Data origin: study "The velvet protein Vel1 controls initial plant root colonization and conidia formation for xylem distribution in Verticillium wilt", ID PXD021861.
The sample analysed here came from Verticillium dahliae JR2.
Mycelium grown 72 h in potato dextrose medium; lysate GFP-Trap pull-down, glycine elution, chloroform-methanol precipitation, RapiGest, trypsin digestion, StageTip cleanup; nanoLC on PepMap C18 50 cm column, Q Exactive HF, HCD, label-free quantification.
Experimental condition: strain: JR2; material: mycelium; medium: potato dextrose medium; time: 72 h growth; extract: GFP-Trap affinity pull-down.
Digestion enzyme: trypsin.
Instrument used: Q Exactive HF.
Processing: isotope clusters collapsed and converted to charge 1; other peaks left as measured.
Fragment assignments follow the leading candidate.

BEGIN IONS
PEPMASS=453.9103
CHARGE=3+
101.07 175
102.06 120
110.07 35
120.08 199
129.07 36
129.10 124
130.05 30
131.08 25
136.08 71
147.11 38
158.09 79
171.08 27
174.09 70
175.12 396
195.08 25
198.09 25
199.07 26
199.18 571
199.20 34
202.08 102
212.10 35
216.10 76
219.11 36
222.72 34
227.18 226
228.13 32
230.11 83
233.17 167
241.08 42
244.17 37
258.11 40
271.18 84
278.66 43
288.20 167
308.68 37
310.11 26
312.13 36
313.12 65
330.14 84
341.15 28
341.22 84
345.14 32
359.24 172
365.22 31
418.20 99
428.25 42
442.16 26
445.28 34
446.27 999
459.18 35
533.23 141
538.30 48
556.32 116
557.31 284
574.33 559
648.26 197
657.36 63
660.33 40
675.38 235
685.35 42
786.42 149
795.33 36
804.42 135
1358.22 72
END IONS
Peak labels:
- 175.12: y1
- 288.20: y2
- 359.24: y3
- 446.27: y4
- 574.33: y5
- 675.38: y6
- 804.42: y7
- 227.18: b2
- 341.22: b3
- 428.25: b4
- 685.35: b6
- 158.09: y1-NH3
- 271.18: y2-NH3
- 557.31: y5-NH3
- 278.66: y5-H2O++
- 657.36: y6-H2O
- 786.42: y7-H2O
- 538.30: b5-H2O
- 199.18: a2
- 174.09: internal NS-CO
- 198.09: internal SQ-H2O
- 202.08: internal NS
- 212.10: internal TQ-H2O
- 216.10: internal SQ
- 228.13: internal IN
- 230.11: internal TQ
- 258.11: internal QE
- 312.13: internal NSQ-H2O
- 330.14: internal NSQ
- 345.14: internal SQE
- 459.18: internal NSQE
- 101.07: imm(Q)
- 102.06: imm(E)
First choice: LINSQETQSAIR (firm)
Theoretical neutral mass: 1358.7154 Da; Precursor mass error: -4.6 ppm; Observed mass: 1358.709 Da